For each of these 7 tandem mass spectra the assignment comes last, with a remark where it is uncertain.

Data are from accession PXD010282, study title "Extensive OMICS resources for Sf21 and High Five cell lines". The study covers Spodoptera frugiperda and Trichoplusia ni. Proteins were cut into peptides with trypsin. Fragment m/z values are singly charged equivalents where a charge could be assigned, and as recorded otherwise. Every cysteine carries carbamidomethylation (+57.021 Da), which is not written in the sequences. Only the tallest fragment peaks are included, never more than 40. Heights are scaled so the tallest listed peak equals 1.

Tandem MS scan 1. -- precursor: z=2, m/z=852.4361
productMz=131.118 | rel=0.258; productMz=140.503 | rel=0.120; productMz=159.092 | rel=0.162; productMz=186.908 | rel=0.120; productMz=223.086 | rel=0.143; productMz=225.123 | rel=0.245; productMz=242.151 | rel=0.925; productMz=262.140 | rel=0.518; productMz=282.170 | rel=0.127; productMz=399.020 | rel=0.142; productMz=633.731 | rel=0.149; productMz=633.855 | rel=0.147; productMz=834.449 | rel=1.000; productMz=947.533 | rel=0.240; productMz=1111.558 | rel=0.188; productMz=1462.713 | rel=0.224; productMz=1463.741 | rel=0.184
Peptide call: LQESNNAITMNLIDK
Estimated probability: 90%
Next best: none found
Peak labels:
productMz=131.118 | rel=0.258 | annotation=?; productMz=140.503 | rel=0.120 | annotation=?; productMz=159.092 | rel=0.162 | annotation=?; productMz=186.908 | rel=0.120 | annotation=?; productMz=223.086 | rel=0.143 | annotation=?; productMz=225.123 | rel=0.245 | annotation=b(2)-17; productMz=242.151 | rel=0.925 | annotation=b(2); productMz=262.140 | rel=0.518 | annotation=y(2); productMz=282.170 | rel=0.127 | annotation=?; productMz=399.020 | rel=0.142 | annotation=?; productMz=633.731 | rel=0.149 | annotation=?; productMz=633.855 | rel=0.147 | annotation=?; productMz=834.449 | rel=1.000 | annotation=y(7); productMz=947.533 | rel=0.240 | annotation=y(8); productMz=1111.558 | rel=0.188 | annotation=?; productMz=1462.713 | rel=0.224 | annotation=y(13); productMz=1463.741 | rel=0.184 | annotation=?

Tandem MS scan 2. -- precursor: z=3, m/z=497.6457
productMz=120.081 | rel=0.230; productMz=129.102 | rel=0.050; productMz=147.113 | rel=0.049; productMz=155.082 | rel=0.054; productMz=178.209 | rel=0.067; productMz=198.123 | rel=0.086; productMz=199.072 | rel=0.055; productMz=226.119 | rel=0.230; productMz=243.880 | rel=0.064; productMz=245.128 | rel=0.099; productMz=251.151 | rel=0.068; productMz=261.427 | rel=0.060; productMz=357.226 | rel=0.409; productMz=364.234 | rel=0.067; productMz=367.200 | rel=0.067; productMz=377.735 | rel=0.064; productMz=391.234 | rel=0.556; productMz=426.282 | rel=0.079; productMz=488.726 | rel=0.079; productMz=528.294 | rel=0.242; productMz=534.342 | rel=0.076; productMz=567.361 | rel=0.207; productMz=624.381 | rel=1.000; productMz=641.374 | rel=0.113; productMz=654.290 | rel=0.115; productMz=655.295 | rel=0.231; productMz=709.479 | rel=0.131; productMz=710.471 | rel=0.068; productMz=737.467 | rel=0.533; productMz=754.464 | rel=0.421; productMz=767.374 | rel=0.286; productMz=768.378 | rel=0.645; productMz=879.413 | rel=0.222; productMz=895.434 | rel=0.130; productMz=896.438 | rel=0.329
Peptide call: SRLPLGILIHPFK
Estimated probability: 99%
Next best: none found
Peak labels:
productMz=120.081 | rel=0.230 | annotation=imm. F; productMz=129.102 | rel=0.050 | annotation=y(1)-18; productMz=147.113 | rel=0.049 | annotation=y(1); productMz=155.082 | rel=0.054 | annotation=?; productMz=178.209 | rel=0.067 | annotation=?; productMz=198.123 | rel=0.086 | annotation=?; productMz=199.072 | rel=0.055 | annotation=?; productMz=226.119 | rel=0.230 | annotation=?; productMz=243.880 | rel=0.064 | annotation=?; productMz=245.128 | rel=0.099 | annotation=int. PF; productMz=251.151 | rel=0.068 | annotation=int. IH; productMz=261.427 | rel=0.060 | annotation=?; productMz=357.226 | rel=0.409 | annotation=b(3); productMz=364.234 | rel=0.067 | annotation=int. LIH; productMz=367.200 | rel=0.067 | annotation=?; productMz=377.735 | rel=0.064 | annotation=y(6)^2; productMz=391.234 | rel=0.556 | annotation=y(3); productMz=426.282 | rel=0.079 | annotation=?; productMz=488.726 | rel=0.079 | annotation=?; productMz=528.294 | rel=0.242 | annotation=y(4); productMz=534.342 | rel=0.076 | annotation=?; productMz=567.361 | rel=0.207 | annotation=b(5); productMz=624.381 | rel=1.000 | annotation=b(6); productMz=641.374 | rel=0.113 | annotation=y(5); productMz=654.290 | rel=0.115 | annotation=?; productMz=655.295 | rel=0.231 | annotation=?; productMz=709.479 | rel=0.131 | annotation=?; productMz=710.471 | rel=0.068 | annotation=?; productMz=737.467 | rel=0.533 | annotation=b(7); productMz=754.464 | rel=0.421 | annotation=y(6); productMz=767.374 | rel=0.286 | annotation=?; productMz=768.378 | rel=0.645 | annotation=?; productMz=879.413 | rel=0.222 | annotation=?; productMz=895.434 | rel=0.130 | annotation=?; productMz=896.438 | rel=0.329 | annotation=?

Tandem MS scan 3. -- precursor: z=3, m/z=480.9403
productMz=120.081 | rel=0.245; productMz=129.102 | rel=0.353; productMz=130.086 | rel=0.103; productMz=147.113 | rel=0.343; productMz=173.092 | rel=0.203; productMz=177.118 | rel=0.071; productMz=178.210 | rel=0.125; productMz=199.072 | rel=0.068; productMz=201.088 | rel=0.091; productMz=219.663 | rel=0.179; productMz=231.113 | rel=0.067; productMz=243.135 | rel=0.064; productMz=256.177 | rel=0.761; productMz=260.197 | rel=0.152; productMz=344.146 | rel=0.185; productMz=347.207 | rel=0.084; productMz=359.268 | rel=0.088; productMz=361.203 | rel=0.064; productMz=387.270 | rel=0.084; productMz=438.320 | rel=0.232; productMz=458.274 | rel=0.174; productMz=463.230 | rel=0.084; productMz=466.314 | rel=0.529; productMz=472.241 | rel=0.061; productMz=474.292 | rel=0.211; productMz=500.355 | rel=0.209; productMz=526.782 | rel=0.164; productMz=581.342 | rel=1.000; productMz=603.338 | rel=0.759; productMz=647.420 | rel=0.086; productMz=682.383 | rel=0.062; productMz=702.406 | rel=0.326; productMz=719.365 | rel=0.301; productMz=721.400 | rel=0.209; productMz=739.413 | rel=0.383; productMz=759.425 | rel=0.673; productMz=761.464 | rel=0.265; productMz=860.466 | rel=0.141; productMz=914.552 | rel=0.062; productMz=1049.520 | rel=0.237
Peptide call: RVPIDTGVEDVLK
Estimated probability: 99%
Next best: none found
Peak labels:
productMz=120.081 | rel=0.245 | annotation=b(2)-17^2; productMz=129.102 | rel=0.353 | annotation=y(1)-18; productMz=130.086 | rel=0.103 | annotation=y(1)-17; productMz=147.113 | rel=0.343 | annotation=y(1); productMz=173.092 | rel=0.203 | annotation=?; productMz=177.118 | rel=0.071 | annotation=b(3)^2; productMz=178.210 | rel=0.125 | annotation=?; productMz=199.072 | rel=0.068 | annotation=?; productMz=201.088 | rel=0.091 | annotation=?; productMz=219.663 | rel=0.179 | annotation=?; productMz=231.113 | rel=0.067 | annotation=?; productMz=243.135 | rel=0.064 | annotation=?; productMz=256.177 | rel=0.761 | annotation=b(2); productMz=260.197 | rel=0.152 | annotation=y(2); productMz=344.146 | rel=0.185 | annotation=int. VED; productMz=347.207 | rel=0.084 | annotation=?; productMz=359.268 | rel=0.088 | annotation=y(3); productMz=361.203 | rel=0.064 | annotation=b(7)-18^2; productMz=387.270 | rel=0.084 | annotation=?; productMz=438.320 | rel=0.232 | annotation=a(4); productMz=458.274 | rel=0.174 | annotation=?; productMz=463.230 | rel=0.084 | annotation=?; productMz=466.314 | rel=0.529 | annotation=b(4); productMz=472.241 | rel=0.061 | annotation=?; productMz=474.292 | rel=0.211 | annotation=y(4); productMz=500.355 | rel=0.209 | annotation=?; productMz=526.782 | rel=0.164 | annotation=?; productMz=581.342 | rel=1.000 | annotation=b(5); productMz=603.338 | rel=0.759 | annotation=y(5); productMz=647.420 | rel=0.086 | annotation=?; productMz=682.383 | rel=0.062 | annotation=b(6); productMz=702.406 | rel=0.326 | annotation=y(6); productMz=719.365 | rel=0.301 | annotation=?; productMz=721.400 | rel=0.209 | annotation=b(7)-18; productMz=739.413 | rel=0.383 | annotation=b(7); productMz=759.425 | rel=0.673 | annotation=y(7); productMz=761.464 | rel=0.265 | annotation=?; productMz=860.466 | rel=0.141 | annotation=y(8); productMz=914.552 | rel=0.062 | annotation=?; productMz=1049.520 | rel=0.237 | annotation=?

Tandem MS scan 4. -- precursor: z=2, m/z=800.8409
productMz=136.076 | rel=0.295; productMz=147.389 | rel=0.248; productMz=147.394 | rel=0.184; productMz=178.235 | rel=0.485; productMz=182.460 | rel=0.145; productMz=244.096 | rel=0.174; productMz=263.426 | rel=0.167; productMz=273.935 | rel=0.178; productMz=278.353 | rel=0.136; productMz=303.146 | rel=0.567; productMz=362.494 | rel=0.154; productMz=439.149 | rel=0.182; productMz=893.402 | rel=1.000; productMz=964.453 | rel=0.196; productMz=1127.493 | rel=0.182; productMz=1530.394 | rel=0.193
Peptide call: QDETYAPTNFMHF
Estimated probability: 90%
Next best: none found
Peak labels:
productMz=136.076 | rel=0.295 | annotation=imm. Y; productMz=147.389 | rel=0.248 | annotation=?; productMz=147.394 | rel=0.184 | annotation=?; productMz=178.235 | rel=0.485 | annotation=?; productMz=182.460 | rel=0.145 | annotation=?; productMz=244.096 | rel=0.174 | annotation=b(2); productMz=263.426 | rel=0.167 | annotation=?; productMz=273.935 | rel=0.178 | annotation=?; productMz=278.353 | rel=0.136 | annotation=?; productMz=303.146 | rel=0.567 | annotation=y(2); productMz=362.494 | rel=0.154 | annotation=?; productMz=439.149 | rel=0.182 | annotation=?; productMz=893.402 | rel=1.000 | annotation=y(7); productMz=964.453 | rel=0.196 | annotation=y(8); productMz=1127.493 | rel=0.182 | annotation=y(9); productMz=1530.394 | rel=0.193 | annotation=?

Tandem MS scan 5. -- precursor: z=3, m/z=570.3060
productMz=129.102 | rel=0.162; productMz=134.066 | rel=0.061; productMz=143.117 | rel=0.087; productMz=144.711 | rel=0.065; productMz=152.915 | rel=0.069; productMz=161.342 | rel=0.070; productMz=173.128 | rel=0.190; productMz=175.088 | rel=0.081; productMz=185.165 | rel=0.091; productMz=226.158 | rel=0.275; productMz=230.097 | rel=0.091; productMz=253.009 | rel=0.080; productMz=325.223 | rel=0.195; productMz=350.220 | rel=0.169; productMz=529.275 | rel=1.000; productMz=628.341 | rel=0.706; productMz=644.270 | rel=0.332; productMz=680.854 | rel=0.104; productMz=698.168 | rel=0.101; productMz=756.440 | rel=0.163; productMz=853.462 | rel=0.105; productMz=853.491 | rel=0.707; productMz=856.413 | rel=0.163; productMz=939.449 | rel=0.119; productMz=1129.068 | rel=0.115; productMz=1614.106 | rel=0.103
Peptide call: IVHYVEDPKVPEQR
Estimated probability: 90%
Next best: none found
Peak labels:
productMz=129.102 | rel=0.162 | annotation=?; productMz=134.066 | rel=0.061 | annotation=?; productMz=143.117 | rel=0.087 | annotation=?; productMz=144.711 | rel=0.065 | annotation=?; productMz=152.915 | rel=0.069 | annotation=?; productMz=161.342 | rel=0.070 | annotation=?; productMz=173.128 | rel=0.190 | annotation=?; productMz=175.088 | rel=0.081 | annotation=?; productMz=185.165 | rel=0.091 | annotation=a(2); productMz=226.158 | rel=0.275 | annotation=int. PK; productMz=230.097 | rel=0.091 | annotation=?; productMz=253.009 | rel=0.080 | annotation=?; productMz=325.223 | rel=0.195 | annotation=int. PKV; productMz=350.220 | rel=0.169 | annotation=b(3); productMz=529.275 | rel=1.000 | annotation=y(4); productMz=628.341 | rel=0.706 | annotation=y(5); productMz=644.270 | rel=0.332 | annotation=?; productMz=680.854 | rel=0.104 | annotation=?; productMz=698.168 | rel=0.101 | annotation=?; productMz=756.440 | rel=0.163 | annotation=y(6); productMz=853.462 | rel=0.105 | annotation=?; productMz=853.491 | rel=0.707 | annotation=y(7); productMz=856.413 | rel=0.163 | annotation=b(7); productMz=939.449 | rel=0.119 | annotation=?; productMz=1129.068 | rel=0.115 | annotation=?; productMz=1614.106 | rel=0.103 | annotation=?

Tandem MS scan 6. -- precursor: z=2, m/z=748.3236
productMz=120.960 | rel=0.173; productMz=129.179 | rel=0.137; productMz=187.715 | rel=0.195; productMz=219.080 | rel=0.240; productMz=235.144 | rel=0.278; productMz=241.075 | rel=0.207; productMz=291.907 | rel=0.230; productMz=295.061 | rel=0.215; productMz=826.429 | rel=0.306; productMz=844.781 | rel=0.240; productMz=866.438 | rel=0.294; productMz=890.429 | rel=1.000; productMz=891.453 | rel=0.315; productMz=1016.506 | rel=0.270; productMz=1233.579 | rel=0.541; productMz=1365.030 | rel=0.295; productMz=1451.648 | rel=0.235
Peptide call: SMTGNDPAAM[+15.9949]DELK
Estimated probability: 60%
Next best: none found
Peak labels:
productMz=120.960 | rel=0.173 | annotation=?; productMz=129.179 | rel=0.137 | annotation=?; productMz=187.715 | rel=0.195 | annotation=?; productMz=219.080 | rel=0.240 | annotation=b(2); productMz=235.144 | rel=0.278 | annotation=?; productMz=241.075 | rel=0.207 | annotation=?; productMz=291.907 | rel=0.230 | annotation=?; productMz=295.061 | rel=0.215 | annotation=?; productMz=826.429 | rel=0.306 | annotation=y(8)-64; productMz=844.781 | rel=0.240 | annotation=?; productMz=866.438 | rel=0.294 | annotation=?; productMz=890.429 | rel=1.000 | annotation=y(8); productMz=891.453 | rel=0.315 | annotation=?; productMz=1016.506 | rel=0.270 | annotation=?; productMz=1233.579 | rel=0.541 | annotation=?; productMz=1365.030 | rel=0.295 | annotation=?; productMz=1451.648 | rel=0.235 | annotation=?

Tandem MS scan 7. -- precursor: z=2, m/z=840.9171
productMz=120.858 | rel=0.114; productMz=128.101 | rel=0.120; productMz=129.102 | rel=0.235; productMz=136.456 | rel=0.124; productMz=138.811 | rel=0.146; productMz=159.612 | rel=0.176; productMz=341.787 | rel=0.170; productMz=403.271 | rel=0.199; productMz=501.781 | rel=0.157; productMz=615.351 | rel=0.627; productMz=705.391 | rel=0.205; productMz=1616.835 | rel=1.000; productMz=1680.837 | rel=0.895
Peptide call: KYQEEM[+15.9949]GIAPDQKK
Estimated probability: 60%
Next best: none found
Peak labels:
productMz=120.858 | rel=0.114 | annotation=?; productMz=128.101 | rel=0.120 | annotation=?; productMz=129.102 | rel=0.235 | annotation=y(1)-18; productMz=136.456 | rel=0.124 | annotation=?; productMz=138.811 | rel=0.146 | annotation=?; productMz=159.612 | rel=0.176 | annotation=?; productMz=341.787 | rel=0.170 | annotation=?; productMz=403.271 | rel=0.199 | annotation=y(3); productMz=501.781 | rel=0.157 | annotation=?; productMz=615.351 | rel=0.627 | annotation=y(5); productMz=705.391 | rel=0.205 | annotation=?; productMz=1616.835 | rel=1.000 | annotation=?; productMz=1680.837 | rel=0.895 | annotation=?